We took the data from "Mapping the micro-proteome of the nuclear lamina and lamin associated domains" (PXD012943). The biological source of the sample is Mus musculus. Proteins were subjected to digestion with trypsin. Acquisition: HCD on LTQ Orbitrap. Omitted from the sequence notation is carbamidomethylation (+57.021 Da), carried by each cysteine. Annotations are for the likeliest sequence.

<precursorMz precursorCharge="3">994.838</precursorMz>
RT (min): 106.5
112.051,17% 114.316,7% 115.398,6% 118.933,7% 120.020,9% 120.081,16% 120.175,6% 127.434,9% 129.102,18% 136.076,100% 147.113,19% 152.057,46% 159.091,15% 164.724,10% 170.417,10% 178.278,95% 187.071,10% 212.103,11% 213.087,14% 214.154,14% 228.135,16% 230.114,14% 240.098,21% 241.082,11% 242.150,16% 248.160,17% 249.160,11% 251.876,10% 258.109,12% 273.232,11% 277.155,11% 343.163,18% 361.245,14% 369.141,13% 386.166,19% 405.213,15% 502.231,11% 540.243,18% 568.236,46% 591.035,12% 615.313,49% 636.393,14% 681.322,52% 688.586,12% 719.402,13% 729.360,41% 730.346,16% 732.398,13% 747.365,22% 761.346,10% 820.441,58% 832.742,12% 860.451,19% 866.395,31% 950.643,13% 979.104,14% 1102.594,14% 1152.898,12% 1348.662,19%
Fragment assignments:
- 129.102: y(1)-H2O
- 136.076: Imm-Y
- 147.113: y(1)
- 214.154: a(2)
- 242.150: b(2)
- 248.160: y(2)
- 343.163: internal NLD
- 361.245: y(3)
- 386.166: internal QQE
- 405.213: b(3)
- 502.231: b(4)-NH3
- 615.313: b(5)-NH3
- 729.360: b(6)-H2O
- 730.346: b(6)-NH3
- 747.365: b(6)
- 820.441: y(7)
- 860.451: b(7)
- 1348.662: y(12)
Candidate sequences:
1) QLYNLDIIQQEYINDEGLTQTELTK [90%]
Molecular formula: C131H208N32O47 | Matched intensity: 41% | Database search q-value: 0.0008 | Observed mass: 2981.492 Da